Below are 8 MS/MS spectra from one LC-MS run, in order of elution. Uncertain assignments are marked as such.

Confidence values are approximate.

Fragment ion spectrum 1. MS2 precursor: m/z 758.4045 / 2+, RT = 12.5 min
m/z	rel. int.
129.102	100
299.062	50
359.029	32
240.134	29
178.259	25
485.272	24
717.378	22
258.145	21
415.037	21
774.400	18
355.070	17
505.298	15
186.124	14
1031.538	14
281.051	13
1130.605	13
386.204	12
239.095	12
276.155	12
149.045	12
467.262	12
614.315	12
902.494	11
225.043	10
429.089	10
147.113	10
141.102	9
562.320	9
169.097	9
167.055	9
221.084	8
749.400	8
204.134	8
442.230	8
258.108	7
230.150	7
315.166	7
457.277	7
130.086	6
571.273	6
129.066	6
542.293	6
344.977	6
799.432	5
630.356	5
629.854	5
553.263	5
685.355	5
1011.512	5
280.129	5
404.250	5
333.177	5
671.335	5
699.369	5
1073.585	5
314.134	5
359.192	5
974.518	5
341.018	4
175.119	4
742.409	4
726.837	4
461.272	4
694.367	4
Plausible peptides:
- AGEKVEK[+57.0215]PDTKEK, 75%
Annotation: 147.113 = y1, 276.155 = y2, 404.250 = y3, 505.298 = y4, 717.378 = y6, 359.192 = y6 2+, 902.494 = y7, 1031.538 = y8, 1130.605 = y9, 629.854 = y10 2+, 129.066 = b2, 258.108 = b3, 386.204 = b4, 485.272 = b5, 614.315 = b6, 799.432 = b7, 1011.512 = b9, 685.355 = b12 2+, 129.102 = y1-H2O, 130.086 = y1-NH3, 258.145 = y2-H2O, 699.369 = y6-H2O, 467.262 = b5-H2O, 457.277 = a5, 749.400 = parent-H2O 2+, 314.134 = internal PDT, 315.166 = internal GEK, 442.230 = internal PDTK, 571.273 = internal PDTKE, 630.356 = y10 2+ M+1

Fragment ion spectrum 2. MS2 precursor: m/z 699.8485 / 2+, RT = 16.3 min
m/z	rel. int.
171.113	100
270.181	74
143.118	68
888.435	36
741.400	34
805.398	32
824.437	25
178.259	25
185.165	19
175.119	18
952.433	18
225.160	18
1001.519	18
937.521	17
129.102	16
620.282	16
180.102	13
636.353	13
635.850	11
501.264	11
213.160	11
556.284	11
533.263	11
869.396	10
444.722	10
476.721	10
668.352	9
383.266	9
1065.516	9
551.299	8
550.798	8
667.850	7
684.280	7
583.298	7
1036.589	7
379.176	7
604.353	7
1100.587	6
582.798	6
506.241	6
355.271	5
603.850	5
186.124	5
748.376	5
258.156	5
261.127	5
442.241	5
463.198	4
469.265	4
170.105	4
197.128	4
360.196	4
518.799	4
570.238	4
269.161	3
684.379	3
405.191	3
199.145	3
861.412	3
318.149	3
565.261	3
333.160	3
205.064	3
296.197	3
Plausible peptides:
- AVVLM[+15.9949]GKNTM[+31.9898]MR, 50%
- AVVLM[+15.9949]GKNTMM[+31.9898]R, 40%
The doubt is over which residue is modified.
Annotation under the best match: 175.119 = y1, 570.238 = y4, 684.280 = y5, 869.396 = y7, 565.261 = y9 2+, 171.113 = b2, 270.181 = b3, 383.266 = b4, 952.433 = y8-CH4SO, 1065.516 = y9-CH4SO, 533.263 = y9-CH4SO 2+, 143.118 = a2, 355.271 = a4, 667.850 = parent-CH4SO 2+, 318.149 = internal LM[+15.9949]G, 333.160 = internal M[+15.9949]GK, 360.196 = internal VLM[+15.9949], 668.352 = parent-CH4SO 2+ M+1

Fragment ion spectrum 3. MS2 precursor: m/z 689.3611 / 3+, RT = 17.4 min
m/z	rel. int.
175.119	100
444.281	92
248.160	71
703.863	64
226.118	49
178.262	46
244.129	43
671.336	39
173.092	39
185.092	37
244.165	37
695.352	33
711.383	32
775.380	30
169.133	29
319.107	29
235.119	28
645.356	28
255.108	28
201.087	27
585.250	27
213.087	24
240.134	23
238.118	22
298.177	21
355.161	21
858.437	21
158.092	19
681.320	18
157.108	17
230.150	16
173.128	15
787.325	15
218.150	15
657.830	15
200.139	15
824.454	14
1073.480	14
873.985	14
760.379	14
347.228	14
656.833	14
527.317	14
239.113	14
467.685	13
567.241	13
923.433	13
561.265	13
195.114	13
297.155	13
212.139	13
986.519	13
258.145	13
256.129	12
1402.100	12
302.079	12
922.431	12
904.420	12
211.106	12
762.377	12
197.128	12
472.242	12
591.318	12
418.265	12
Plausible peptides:
- NGM[+15.9949]VLKPHFHKDWQRR at M+1, 85%
Theoretical neutral mass: 2064.0588 Da
Backbone bonds with an ion: 6 of 15
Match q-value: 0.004
Annotation: 175.119 = y1, 645.356 = y4, 760.379 = y5, 703.863 = y10 2+, 824.454 = y12 2+, 873.985 = y13 2+, 319.107 = b3, 157.108 = y1-H2O, 158.092 = y1-NH3, 695.352 = y10-NH3 2+, 255.108 = b3-CH4SO, 302.079 = b3-NH3

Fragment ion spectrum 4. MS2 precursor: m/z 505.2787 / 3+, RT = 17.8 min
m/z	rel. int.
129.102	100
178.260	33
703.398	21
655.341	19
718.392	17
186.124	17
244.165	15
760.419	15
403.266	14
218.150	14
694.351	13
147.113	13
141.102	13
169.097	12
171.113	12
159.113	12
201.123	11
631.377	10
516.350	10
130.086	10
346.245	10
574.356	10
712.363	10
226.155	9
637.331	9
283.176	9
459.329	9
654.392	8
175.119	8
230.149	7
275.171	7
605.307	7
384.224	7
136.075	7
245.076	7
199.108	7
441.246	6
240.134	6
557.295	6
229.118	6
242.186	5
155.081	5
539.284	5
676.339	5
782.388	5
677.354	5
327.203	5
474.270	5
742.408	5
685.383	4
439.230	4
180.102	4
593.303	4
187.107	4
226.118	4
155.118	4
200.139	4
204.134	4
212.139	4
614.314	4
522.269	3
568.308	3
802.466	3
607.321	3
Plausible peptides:
- TPK[+57.0215]GPSSVEDIKAK, 60%
- TPKGPSSVEDIK[+57.0215]AK, 5%
The doubt is over which residue is modified.
Annotation under the best match: 147.113 = y1, 218.150 = y2, 346.245 = y3, 459.329 = y4, 574.356 = y5, 703.398 = y6, 802.466 = y7, 199.108 = b2, 384.224 = b3, 441.246 = b4, 712.363 = b7, 129.102 = y1-H2O, 130.086 = y1-NH3, 200.139 = y2-H2O, 201.123 = y2-NH3, 685.383 = y6-H2O, 557.295 = y11-NH3 2+, 607.321 = b6-H2O, 694.351 = b7-H2O, 171.113 = a2

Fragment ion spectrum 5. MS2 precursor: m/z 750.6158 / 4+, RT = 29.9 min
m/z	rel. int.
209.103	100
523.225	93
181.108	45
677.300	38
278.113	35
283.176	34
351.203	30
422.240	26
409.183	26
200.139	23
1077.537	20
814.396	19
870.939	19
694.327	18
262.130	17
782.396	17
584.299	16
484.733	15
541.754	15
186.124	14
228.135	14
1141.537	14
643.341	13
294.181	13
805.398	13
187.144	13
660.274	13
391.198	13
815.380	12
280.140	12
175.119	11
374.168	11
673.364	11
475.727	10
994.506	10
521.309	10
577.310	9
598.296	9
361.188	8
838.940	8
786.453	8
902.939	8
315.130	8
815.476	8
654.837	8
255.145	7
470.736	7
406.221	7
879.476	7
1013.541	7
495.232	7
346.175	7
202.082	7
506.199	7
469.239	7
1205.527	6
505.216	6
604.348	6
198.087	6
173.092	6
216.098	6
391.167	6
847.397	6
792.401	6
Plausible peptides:
- HAAENPGKYNILGTNTIM[+15.9949]DKMM[+31.9898]VAGFK, 45%
- HAAENPGKYNILGTNTIM[+15.9949]DKM[+31.9898]MVAGFK, 40%
The doubt is over which residue is modified.
Annotation under the best match: 294.181 = y2, 351.203 = y3, 422.240 = y4, 521.309 = y5, 815.380 = y7, 1205.527 = y10, 902.939 = y16 2+, 209.103 = b2, 280.140 = b3, 409.183 = b4, 523.225 = b5, 677.300 = b7, 805.398 = b8, 484.733 = b9 2+, 541.754 = b10 2+, 598.296 = b11 2+, 654.837 = b12 2+, 1141.537 = y10-CH4SO, 870.939 = y16-CH4SO 2+, 262.130 = b3-H2O, 505.216 = b5-H2O, 506.199 = b5-NH3, 660.274 = b7-NH3, 475.727 = b9-H2O 2+, 181.108 = a2, 495.232 = a5, 186.124 = internal GK, 198.087 = internal TN-H2O, 200.139 = internal NI-CO, 216.098 = internal TN, 228.135 = internal NI, 278.113 = internal YN, 283.176 = internal PGK, 315.130 = internal AEN, 374.168 = internal GTNT, 391.167 = internal M[+15.9949]DK, 391.198 = internal YNI, 673.364 = internal PGKYNI

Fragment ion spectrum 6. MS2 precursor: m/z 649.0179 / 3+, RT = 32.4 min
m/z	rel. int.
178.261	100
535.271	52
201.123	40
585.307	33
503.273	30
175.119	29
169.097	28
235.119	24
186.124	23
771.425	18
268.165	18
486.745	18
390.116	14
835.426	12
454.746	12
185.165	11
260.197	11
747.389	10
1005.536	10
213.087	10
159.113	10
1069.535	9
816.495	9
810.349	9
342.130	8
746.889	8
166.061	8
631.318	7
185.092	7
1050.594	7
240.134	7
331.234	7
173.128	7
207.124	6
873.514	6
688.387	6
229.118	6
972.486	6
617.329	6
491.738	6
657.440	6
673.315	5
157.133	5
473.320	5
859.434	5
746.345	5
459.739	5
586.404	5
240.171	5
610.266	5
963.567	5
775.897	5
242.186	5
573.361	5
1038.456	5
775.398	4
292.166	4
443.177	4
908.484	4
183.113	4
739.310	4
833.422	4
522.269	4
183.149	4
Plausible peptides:
- VKPAPDETSFSEALLK[+57.0215]R, 35%
Annotation: 175.119 = y1, 473.320 = y3, 586.404 = y4, 657.440 = y5, 873.514 = y7, 775.398 = y13 2+, 859.434 = y15 2+, 775.897 = y13 2+ M+1

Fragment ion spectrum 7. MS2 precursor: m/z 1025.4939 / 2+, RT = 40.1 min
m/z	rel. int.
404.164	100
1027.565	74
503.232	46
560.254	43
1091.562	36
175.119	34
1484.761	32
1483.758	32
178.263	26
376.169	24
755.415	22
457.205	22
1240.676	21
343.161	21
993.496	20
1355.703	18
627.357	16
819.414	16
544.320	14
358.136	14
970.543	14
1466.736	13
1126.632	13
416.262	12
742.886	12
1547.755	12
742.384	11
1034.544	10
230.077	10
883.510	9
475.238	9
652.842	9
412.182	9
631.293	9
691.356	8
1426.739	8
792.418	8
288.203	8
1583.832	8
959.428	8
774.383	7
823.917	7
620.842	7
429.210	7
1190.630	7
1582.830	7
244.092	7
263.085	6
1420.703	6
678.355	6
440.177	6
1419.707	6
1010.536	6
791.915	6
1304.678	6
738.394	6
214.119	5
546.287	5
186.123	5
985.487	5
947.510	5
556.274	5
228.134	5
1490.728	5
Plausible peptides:
- C[+39.9949]FIVGADNVGSKQM[+15.9949]QQIR, 70%
Annotation: 175.119 = y1, 288.203 = y2, 416.262 = y3, 544.320 = y4, 691.356 = y5, 819.414 = y6, 947.510 = y7, 1034.544 = y8, 1091.562 = y9, 546.287 = y9 2+, 1190.630 = y10, 1304.678 = y11, 652.842 = y11 2+, 1419.707 = y12, 1490.728 = y13, 1547.755 = y14, 774.383 = y14 2+, 823.917 = y15 2+, 404.164 = b3, 503.232 = b4, 560.254 = b5, 631.293 = b6, 959.428 = b9, 627.357 = y5-CH4SO, 755.415 = y6-CH4SO, 883.510 = y7-CH4SO, 970.543 = y8-CH4SO, 1027.565 = y9-CH4SO, 1126.632 = y10-CH4SO, 1240.676 = y11-CH4SO, 620.842 = y11-CH4SO 2+, 1355.703 = y12-CH4SO, 1426.739 = y13-CH4SO, 1483.758 = y14-CH4SO, 742.384 = y14-CH4SO 2+, 1582.830 = y15-CH4SO, 791.915 = y15-CH4SO 2+, 263.085 = a2, 376.169 = a3, 475.238 = a4, 993.496 = parent-CH4SO 2+, 186.123 = internal NV-CO, 214.119 = internal NV, 228.134 = internal VGA, 230.077 = internal DN, 244.092 = internal GAD, 343.161 = internal VGAD, 358.136 = internal GADN, 742.886 = y14-CH4SO 2+ M+1, 792.418 = y15-CH4SO 2+ M+1, 1420.703 = y12 M+1, 1484.761 = y14-CH4SO M+1, 1583.832 = y15-CH4SO M+1

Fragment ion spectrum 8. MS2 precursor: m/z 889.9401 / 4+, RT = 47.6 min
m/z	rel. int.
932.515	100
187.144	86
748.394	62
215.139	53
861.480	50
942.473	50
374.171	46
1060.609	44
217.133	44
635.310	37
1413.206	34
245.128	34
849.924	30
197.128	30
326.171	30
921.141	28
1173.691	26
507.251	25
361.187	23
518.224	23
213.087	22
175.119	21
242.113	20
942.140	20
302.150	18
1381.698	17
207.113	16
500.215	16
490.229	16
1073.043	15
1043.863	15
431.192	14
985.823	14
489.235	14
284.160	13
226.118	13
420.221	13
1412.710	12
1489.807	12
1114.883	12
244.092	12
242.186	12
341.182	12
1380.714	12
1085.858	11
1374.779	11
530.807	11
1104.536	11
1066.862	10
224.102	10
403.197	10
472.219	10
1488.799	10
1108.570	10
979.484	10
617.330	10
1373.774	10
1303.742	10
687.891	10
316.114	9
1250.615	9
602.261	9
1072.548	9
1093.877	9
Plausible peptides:
- ITSGPFEPDLYKSEM[+15.9949]EVQ[+0.9840]DAELKALLQSSASR, 55%
- ITSGPFEPDLYKSEM[+15.9949]EVQDAELKALLQSSASR at M+1, 15%
Either deamidation, or the instrument picked a heavier isotope.
Annotation under the best match: 175.119 = y1, 420.221 = y4, 507.251 = y5, 635.310 = y6, 748.394 = y7, 861.480 = y8, 932.515 = y9, 1060.609 = y10, 530.807 = y10 2+, 1173.691 = y11, 1373.774 = y13, 1488.799 = y14, 1250.615 = y22 2+, 1413.206 = y25 2+, 942.473 = y25 3+, 1066.862 = y28 3+, 1085.858 = y29 3+, 215.139 = b2, 403.197 = y4-NH3, 490.229 = y5-NH3, 197.128 = b2-H2O, 284.160 = b3-H2O, 341.182 = b4-H2O, 187.144 = a2, 213.087 = internal PD, 217.133 = internal PF-CO, 224.102 = internal SGP-H2O, 242.113 = internal SGP, 242.186 = internal LK, 245.128 = internal PF, 302.150 = internal GPF, 316.114 = internal Q[+0.9840]DA, 326.171 = internal PDL, 374.171 = internal PFE, 431.192 = internal GPFE, 489.235 = internal PDLY, 617.330 = internal PDLYK, 1374.779 = y13 M+1, 1489.807 = y14 M+1

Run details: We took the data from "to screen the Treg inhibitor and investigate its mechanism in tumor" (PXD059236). The material is from Homo sapiens. Experimental condition: strain: HEK293T expressing RUNX1-Clu-Myc; genotype: overexpression of RUNX1-Clu-Myc; treatment: MG132 then Lanatoside C; dose: MG132 5 µM; time: MG132 1 h, then Lanatoside C 6 h. The peptides result from digestion with trypsin. Fragmentation: HCD; instrument: Orbitrap Fusion Lumos.